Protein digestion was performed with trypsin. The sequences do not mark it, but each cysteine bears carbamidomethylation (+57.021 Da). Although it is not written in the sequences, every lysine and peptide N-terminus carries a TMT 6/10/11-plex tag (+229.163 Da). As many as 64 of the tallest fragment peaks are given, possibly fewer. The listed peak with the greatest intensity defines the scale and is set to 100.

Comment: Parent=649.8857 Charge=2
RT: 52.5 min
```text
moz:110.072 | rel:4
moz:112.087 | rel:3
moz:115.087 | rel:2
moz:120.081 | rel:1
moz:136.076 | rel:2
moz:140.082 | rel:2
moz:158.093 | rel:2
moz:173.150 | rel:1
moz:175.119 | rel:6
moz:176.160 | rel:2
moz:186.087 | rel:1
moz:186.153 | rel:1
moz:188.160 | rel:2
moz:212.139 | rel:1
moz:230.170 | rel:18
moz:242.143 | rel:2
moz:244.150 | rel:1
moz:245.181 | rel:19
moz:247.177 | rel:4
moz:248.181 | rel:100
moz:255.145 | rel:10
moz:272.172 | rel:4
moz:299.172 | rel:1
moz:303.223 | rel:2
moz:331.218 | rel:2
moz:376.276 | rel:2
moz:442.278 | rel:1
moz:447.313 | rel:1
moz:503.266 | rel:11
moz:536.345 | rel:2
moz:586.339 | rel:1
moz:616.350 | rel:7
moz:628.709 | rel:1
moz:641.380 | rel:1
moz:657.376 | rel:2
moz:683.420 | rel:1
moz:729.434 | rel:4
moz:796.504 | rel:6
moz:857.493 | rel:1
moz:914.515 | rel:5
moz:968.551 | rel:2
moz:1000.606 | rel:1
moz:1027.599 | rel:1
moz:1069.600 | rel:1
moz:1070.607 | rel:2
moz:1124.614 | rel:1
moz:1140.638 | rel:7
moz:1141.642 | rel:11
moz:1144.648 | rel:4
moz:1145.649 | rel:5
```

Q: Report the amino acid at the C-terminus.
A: R, arginine.

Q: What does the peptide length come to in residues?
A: Residues: 10.

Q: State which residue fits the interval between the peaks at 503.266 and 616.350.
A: The residue mass of leucine or isoleucine (L/I) is 113.084, which matches the gap of 113.084.

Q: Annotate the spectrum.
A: 175.119 y1+ +R | 272.172 y2+ +P | 442.278 y4+ +GL | 683.420 y6+ +IQ | 796.504 y7+ +I | 968.551 y9+ +GD | 331.218 b1+ +T | 503.266 b3+ +GD | 616.350 b4+ +I | 729.434 b5+ +I | 857.493 b6+ +Q | 914.515 b7+ +G | 1027.599 b8+ +L | 158.093 y1-NH3+ | 255.145 y2-NH3+ | 303.223 a1+ | 299.172 int. IQG | 112.087 R-NH3 immonium | 230.170 whole tag

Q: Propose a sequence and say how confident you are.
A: {"TGDIIQGLPR": 0.99}

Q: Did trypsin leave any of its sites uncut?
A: No missed cleavages.